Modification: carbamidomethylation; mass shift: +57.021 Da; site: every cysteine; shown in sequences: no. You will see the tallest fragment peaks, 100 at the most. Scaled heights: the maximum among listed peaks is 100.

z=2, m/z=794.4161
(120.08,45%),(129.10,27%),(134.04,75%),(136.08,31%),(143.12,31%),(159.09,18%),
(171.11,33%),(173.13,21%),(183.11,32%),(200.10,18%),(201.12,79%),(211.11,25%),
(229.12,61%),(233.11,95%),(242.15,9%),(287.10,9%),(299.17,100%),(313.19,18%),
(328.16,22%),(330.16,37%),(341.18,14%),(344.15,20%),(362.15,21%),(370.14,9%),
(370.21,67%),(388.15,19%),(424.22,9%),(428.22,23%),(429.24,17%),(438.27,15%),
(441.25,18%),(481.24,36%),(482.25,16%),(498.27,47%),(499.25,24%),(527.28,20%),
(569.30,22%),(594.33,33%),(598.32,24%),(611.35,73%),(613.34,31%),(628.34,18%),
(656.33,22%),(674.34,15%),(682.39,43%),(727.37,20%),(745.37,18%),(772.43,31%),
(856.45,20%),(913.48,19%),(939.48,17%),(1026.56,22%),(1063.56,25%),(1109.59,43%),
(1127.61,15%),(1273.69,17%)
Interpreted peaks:
134.04  y(1)
233.11  y(2)
362.15  y(3)
171.11  b(2)
299.17  b(3)
370.21  b(4)
498.27  b(5)
611.35  b(6)
682.39  b(7)
856.45  b(9)
913.48  b(10)
1026.56  b(11)
1127.61  b(12)
344.15  y(3)-18
481.24  b(5)-17
594.33  b(6)-17
1109.59  b(12)-18
143.12  a(2)
173.13  int(TV-28)
183.11  int(TV-18)
200.10  int(QA)
201.12  int(TV)
211.11  int(VE-18)
229.12  int(VE)
242.15  int(LQ)
313.19  int(LQA)
328.16  int(QAQ)
429.24  int(TVEV)
441.25  int(LQAQ)
Interpretation: GLQAQIASSGLTVEVD (0.99)
PTMs: none; Chemical formula: C67H114N18O26; Calculated monoisotopic mass: 1586.8152 Da; Matched intensity: 66%; Termini: one end was not made by the enzyme; Order taken from the database: G1-L2

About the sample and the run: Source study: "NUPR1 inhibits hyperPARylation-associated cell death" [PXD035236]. The material is from Homo sapiens. Recorded for this sample: strain: MiaPaCa-2; material: cell lysate immunoprecipitate; genotype: Flag-NUPR1 overexpression; treatment: control (complete DMEM); time: 24 h; extract: anti-Flag immunoprecipitation. Peptides were generated by digestion with trypsin. Acquisition: HCD on Q Exactive Plus.